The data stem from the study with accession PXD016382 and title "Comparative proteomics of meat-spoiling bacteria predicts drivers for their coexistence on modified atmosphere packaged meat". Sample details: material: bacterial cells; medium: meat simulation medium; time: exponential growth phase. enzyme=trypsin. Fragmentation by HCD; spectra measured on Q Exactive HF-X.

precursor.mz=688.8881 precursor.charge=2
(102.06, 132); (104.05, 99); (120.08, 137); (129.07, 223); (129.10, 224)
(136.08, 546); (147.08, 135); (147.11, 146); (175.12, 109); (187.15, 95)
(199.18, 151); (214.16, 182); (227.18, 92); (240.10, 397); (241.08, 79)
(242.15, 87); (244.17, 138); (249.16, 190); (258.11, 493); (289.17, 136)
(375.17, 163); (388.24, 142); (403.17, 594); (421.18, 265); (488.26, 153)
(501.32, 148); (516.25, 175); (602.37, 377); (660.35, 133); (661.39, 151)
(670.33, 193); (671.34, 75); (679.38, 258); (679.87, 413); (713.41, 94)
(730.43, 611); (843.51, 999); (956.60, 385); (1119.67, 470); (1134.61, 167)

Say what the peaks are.
175.12 [y1], 289.17 [y2], 388.24 [y3], 501.32 [y4], 602.37 [y5], 730.43 [y6], 843.51 [y7], 956.60 [y8], 1119.67 [y9], 258.11 [b2], 421.18 [b3], 713.41 [y6-NH3], 240.10 [b2-H2O], 241.08 [b2-NH3], 403.17 [b3-H2O], 516.25 [b4-H2O], 102.06 [a1], 199.18 [int(IL-CO)], 214.16 [int(LQ-CO)], 227.18 [int(IL)], 242.15 [int(LQ)], 136.08 [imm Y]

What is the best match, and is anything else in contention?
EQYILQTLVNR
Confidence: 0.99

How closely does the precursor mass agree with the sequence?
By calculation the m/z is 688.8803, which means an error of +11.4 ppm.

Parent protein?
Cell division protein (KII88_03755, A0AB35FYS6, Leuconostoc gelidum), residues 46 to 56; it is shared, with other genes numbering 2.

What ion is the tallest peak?
The peak at m/z 843.51 is the ion y7, which here means the last 7 residues (LQTLVNR), charge 1+.

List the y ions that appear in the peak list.
y1, y2, y3, y4, y5, y6, y7, y8 and y9.